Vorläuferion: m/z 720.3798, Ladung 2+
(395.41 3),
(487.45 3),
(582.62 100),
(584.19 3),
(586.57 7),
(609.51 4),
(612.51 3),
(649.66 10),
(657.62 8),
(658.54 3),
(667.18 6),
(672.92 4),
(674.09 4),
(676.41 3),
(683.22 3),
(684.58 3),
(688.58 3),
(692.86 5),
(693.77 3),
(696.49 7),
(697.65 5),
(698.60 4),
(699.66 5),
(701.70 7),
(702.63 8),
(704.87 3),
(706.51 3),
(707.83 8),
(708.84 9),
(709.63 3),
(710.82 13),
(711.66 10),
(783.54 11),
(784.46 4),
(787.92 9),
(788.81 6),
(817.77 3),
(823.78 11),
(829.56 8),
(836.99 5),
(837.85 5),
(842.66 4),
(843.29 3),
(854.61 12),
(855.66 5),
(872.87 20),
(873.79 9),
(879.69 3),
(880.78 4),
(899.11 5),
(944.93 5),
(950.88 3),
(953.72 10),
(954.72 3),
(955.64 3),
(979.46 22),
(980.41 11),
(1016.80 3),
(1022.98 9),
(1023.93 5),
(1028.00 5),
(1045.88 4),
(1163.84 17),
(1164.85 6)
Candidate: LYPIVASSDVGYR
Certainty: high
Neutral mass: 1438.745 Da | Order not fixed by the main ion series: L1-Y2, P3-I4, D9-V10, G11-R13
Peak annotations:
  582.62 y11++
  1163.84 y11
  854.61 y8
  783.54 y7
  953.72 y9
  657.62 b6
  696.49 y6
  586.57 b5
  1164.85 y11 isotope
  855.66 y8 isotope
  784.46 y7 isotope
  1045.88 b10
  609.51 y5
  395.41 y3
  658.54 b6 isotope
  954.72 y9 isotope
  487.45 b4

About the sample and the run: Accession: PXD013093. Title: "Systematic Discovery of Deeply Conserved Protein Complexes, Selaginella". The sample originates from Selaginella moellendorffii. enzyme=trypsin. What were the spectra measured on? Orbitrap Fusion Lumos. The fragment scans are low resolution (about ±0.5 m/z).